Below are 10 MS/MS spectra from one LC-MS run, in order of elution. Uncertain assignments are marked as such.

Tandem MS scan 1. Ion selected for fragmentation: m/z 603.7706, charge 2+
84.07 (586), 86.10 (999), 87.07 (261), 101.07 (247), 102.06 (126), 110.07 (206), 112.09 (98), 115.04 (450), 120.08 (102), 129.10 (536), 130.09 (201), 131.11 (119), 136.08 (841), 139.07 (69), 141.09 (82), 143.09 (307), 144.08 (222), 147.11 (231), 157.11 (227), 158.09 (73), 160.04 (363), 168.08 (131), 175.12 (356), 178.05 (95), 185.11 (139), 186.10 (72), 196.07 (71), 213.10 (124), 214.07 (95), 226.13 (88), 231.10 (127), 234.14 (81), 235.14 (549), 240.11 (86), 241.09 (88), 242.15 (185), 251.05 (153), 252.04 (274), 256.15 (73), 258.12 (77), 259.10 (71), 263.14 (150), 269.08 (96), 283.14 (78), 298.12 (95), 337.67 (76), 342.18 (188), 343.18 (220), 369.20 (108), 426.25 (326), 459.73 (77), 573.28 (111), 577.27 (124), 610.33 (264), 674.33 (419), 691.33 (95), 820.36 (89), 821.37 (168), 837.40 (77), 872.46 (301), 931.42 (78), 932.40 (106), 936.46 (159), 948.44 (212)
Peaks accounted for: none made
Assignment: no reliable match

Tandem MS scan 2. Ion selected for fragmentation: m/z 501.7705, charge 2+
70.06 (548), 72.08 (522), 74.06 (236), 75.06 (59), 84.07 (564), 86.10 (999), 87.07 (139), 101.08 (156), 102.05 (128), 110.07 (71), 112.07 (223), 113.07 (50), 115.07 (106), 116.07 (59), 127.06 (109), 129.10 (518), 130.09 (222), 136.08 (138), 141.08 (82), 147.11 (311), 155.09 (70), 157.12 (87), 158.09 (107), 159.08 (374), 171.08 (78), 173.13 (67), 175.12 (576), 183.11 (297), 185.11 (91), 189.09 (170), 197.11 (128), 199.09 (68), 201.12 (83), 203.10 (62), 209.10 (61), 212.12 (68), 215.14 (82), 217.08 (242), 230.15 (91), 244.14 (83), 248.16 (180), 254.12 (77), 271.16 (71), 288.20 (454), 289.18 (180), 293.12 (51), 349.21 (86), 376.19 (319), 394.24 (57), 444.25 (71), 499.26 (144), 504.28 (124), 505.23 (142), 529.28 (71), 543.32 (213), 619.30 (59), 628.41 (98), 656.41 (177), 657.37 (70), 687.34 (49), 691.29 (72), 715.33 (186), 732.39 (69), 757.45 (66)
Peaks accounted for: imm(L/I) = 86.10, y1 = 175.12, y2 = 288.20, b6 = 715.33, b4 = 499.26, imm(E) = 102.05, y4 = 504.28, y1-NH3 = 158.09, b2-NH3 = 254.12, y6 = 732.39, y5 = 619.30, a6 = 687.34
Assignment: [Carbamidomethyl]-GRLDSELR [0.60]

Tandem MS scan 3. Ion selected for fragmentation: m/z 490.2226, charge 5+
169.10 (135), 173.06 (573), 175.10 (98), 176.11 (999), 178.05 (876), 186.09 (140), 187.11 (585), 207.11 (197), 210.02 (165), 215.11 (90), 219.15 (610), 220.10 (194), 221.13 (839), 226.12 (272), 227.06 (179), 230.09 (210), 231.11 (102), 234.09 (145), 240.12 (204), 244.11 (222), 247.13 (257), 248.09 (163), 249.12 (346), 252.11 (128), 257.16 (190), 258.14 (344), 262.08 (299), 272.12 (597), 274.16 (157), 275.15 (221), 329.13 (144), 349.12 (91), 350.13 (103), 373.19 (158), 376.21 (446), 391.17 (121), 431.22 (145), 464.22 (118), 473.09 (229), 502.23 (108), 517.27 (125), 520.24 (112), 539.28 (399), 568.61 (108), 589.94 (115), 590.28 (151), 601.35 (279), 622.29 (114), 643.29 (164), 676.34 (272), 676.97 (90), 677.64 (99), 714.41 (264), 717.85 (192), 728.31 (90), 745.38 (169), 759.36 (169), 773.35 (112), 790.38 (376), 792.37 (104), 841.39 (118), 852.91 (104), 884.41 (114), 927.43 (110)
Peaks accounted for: b3 = 272.12, y4 = 539.28, y6 = 790.38, y5+++ = 226.12, y5 = 676.34, y11++ = 717.85, y2-H2O = 257.16, y15+++ = 643.29, y14+++ M+1 = 590.28, y7++ = 464.22, y14+++ = 589.94, y14++ = 884.41, b5 = 520.24, y6-NH3 = 773.35, y7 = 927.43, b5-H2O = 502.23, int(TC[Carbamidomethyl]S) = 349.12, y16+++ = 676.97
Assignment: GDVFTC[Carbamidomethyl]SVM[Oxidation]H[Carbamidomethyl]EALHNHYTQK [0.40]; else GDVFTC[Carbamidomethyl]SVM[Oxidation]HE[Carbamidomethyl]ALHNHYTQK [0.35]
The peaks do not settle the modification site.

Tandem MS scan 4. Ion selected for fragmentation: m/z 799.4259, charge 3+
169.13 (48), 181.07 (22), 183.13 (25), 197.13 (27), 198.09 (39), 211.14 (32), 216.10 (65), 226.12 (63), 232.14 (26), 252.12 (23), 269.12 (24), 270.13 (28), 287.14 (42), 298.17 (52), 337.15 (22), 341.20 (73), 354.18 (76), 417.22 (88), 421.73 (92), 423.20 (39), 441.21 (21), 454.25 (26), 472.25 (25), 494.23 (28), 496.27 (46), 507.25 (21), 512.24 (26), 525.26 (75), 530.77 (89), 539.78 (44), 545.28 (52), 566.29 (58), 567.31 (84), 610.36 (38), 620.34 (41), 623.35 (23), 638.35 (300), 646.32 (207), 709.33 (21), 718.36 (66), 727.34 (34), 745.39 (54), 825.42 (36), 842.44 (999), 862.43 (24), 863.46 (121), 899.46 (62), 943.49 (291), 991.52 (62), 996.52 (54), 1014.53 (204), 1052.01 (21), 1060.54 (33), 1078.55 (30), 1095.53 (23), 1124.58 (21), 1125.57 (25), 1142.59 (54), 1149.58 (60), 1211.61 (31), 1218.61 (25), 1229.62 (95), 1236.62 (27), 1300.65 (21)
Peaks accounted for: b9-H2O++ = 530.77, y17++ = 991.52, b10 = 1149.58, b10-H2O++ = 566.29, b9++ = 539.78, y6 = 620.34, b9-H2O = 1060.54, b9 = 1078.55, y2 = 232.14
Assignment: SRGLSDYLWAWTLILSTLSGR with an M+1 precursor [0.25]

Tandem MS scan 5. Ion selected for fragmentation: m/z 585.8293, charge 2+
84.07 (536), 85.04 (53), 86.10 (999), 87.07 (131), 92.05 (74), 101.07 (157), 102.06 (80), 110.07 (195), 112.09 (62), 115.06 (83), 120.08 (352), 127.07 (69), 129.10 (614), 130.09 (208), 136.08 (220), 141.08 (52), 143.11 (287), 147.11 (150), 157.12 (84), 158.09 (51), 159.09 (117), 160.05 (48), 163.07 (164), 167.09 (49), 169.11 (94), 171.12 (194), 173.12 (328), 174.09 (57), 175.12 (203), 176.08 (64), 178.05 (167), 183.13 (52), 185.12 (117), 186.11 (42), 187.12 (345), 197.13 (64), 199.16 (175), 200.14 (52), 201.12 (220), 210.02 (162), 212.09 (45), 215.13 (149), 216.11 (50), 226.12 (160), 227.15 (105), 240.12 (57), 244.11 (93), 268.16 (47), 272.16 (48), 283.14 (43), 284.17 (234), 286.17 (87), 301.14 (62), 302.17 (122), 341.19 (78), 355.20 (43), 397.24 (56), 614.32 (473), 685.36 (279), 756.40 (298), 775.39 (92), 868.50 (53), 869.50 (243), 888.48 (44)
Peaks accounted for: imm(L/I) = 86.10, y5 = 614.32, y7 = 756.40, y6 = 685.36, b2 = 201.12, y1 = 175.12, int(APG) = 226.12, b3 = 302.17, imm(R-NH3) = 112.09, b4-H2O = 397.24, y1-NH3 = 158.09
Assignment: SLTLAAPGE[Carbamidomethyl]VR [0.70]

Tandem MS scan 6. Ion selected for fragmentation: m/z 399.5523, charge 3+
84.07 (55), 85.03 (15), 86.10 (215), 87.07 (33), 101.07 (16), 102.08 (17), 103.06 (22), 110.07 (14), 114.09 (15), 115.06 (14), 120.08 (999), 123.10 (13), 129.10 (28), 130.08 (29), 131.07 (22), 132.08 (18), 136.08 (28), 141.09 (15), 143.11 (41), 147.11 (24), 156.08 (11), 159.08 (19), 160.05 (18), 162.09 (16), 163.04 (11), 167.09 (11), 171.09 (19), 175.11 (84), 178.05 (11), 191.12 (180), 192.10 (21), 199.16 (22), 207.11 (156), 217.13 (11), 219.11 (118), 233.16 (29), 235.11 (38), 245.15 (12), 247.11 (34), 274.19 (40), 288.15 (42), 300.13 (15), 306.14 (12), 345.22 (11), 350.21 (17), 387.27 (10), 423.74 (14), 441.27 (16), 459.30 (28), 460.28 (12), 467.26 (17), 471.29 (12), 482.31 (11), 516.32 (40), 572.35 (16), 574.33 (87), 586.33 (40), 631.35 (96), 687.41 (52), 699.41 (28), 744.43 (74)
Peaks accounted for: imm(F) = 120.08, imm(L/I) = 86.10, a2 = 207.11, y4 = 574.33, y5 = 687.41, b2 = 235.11, y3 = 459.30
Assignment: FSQFIDVK[Carbamidomethyl]R [0.40]; else FSQFID[Carbamidomethyl]VKR [0.05]
The peaks do not settle the modification site.

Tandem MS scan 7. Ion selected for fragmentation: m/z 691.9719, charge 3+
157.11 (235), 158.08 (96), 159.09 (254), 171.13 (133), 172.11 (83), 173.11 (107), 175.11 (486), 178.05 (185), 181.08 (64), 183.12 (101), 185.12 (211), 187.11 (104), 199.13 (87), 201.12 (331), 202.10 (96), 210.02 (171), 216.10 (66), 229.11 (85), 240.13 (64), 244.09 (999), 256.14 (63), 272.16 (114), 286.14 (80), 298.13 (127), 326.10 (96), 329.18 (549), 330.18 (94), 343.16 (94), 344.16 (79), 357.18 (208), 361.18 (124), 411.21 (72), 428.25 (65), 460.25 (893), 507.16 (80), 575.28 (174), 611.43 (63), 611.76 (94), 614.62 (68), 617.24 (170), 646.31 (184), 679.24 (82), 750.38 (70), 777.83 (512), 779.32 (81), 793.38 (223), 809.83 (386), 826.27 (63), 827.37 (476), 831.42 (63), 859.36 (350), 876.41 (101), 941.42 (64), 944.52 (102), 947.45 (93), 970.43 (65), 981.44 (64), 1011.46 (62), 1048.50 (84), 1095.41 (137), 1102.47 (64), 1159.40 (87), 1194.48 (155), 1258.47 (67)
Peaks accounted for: none made
Assignment: not identified

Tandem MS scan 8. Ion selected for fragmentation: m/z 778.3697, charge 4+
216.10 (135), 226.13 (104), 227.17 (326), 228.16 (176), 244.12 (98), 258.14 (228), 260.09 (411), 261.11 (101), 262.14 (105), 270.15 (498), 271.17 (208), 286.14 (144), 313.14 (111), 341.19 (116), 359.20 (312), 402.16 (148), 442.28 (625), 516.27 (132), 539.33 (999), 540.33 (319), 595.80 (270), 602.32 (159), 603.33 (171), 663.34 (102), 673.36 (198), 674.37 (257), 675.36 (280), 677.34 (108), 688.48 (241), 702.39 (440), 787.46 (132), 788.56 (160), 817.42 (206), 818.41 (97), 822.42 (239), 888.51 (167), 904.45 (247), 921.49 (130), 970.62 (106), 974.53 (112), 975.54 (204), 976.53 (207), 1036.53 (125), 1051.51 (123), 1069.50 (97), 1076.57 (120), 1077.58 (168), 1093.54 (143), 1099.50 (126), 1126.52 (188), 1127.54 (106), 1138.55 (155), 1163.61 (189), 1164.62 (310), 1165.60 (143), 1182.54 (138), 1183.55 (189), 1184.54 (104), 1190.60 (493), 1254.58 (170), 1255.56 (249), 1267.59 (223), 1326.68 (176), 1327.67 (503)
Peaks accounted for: none made
Assignment: unassigned

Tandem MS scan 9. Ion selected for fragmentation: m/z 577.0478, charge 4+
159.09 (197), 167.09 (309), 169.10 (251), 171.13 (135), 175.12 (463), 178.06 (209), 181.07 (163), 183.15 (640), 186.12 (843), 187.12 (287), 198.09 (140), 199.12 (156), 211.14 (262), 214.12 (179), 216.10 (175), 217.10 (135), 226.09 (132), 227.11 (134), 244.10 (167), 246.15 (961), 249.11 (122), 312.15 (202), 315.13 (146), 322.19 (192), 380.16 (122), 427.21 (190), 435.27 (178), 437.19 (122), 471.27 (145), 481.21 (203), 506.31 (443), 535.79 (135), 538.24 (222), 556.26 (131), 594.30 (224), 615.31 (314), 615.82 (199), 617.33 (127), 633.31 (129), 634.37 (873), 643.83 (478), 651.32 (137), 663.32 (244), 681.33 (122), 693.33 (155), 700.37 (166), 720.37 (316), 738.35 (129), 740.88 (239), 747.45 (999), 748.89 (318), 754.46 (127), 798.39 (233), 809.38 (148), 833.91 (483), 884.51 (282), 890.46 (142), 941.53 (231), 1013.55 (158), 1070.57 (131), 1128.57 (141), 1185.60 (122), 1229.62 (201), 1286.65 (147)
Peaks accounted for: y6 = 747.45, y5 = 634.37, y10++ = 643.83, y1 = 175.12, y4 = 506.31, y12++ = 748.89, b6-H2O = 663.32, y7 = 941.53, b5 = 594.30, b4 = 481.21, y2 = 322.19, y3 = 435.27, y11++ = 700.37, b7 = 809.38, y10 = 1286.65, y7++ = 471.27, y8++ = 535.79, int(PLTDE) = 556.26, y8 = 1070.57, y9 = 1185.60, b3 = 380.16, b6 = 681.33
Assignment: NQHTLSQPLTDEH[Carbamidomethyl]LQALFR [0.65]; else NQHTLSQPLTDE[Carbamidomethyl]HLQALFR [0.05]
The peaks do not settle the modification site.

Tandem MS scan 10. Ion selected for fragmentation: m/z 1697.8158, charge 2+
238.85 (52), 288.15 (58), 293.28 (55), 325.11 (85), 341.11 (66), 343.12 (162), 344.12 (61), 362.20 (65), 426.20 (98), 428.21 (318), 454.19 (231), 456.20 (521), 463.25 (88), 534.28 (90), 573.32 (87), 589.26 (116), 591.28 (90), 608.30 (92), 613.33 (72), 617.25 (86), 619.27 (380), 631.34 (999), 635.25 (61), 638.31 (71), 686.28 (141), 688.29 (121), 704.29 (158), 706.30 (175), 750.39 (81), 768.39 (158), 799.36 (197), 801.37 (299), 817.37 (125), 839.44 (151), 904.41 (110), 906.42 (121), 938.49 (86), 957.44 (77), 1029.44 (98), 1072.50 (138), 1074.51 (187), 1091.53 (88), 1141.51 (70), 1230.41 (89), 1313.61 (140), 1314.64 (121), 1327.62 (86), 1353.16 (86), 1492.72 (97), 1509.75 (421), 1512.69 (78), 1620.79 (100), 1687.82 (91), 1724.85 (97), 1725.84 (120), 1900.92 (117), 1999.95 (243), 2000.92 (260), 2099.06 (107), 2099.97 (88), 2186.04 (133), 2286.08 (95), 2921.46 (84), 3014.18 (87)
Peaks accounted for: y6 = 631.34, b5-NH3 = 456.20, y14 = 1509.75, b6-NH3 = 619.27, y19 = 2000.92, b7-NH3 = 706.30, b4-NH3 = 343.12, y7 = 768.39, y8 = 839.44, y12 = 1313.61, b9-NH3 = 906.42, y16 = 1725.84, y15-H2O = 1620.79, y14-NH3 = 1492.72, y22 = 2286.08, y5 = 534.28, y20 = 2099.97, b11-H2O = 1091.53, y4 = 463.25, y9 = 938.49, y7-H2O = 750.39, y6-H2O = 613.33, y3 = 362.20
Assignment: QSSGLYSLSSVVSVTSSSQ[Deamidated]PVTC[Carbamidomethyl]NVAHPATNTK [0.85]

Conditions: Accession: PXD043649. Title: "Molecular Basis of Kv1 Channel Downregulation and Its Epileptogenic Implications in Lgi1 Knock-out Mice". Derived from Mus musculus. The study asks why Kv1 potassium channels are downregulated in Lgi1 knock-out mice, a model of autosomal dominant lateral temporal lobe epilepsy. Kv1.2 complexes were immunoprecipitated from brains or hippocampi of wild type and Lgi1 knock-out juvenile mice in triplicate and analysed by mass spectrometry to compare the Kv1 interactome. Conditions of this sample: extract: anti-Kv1.2 immunoprecipitate (CHAPS-solubilised). The protease here was trypsin. MS used: Q Exactive.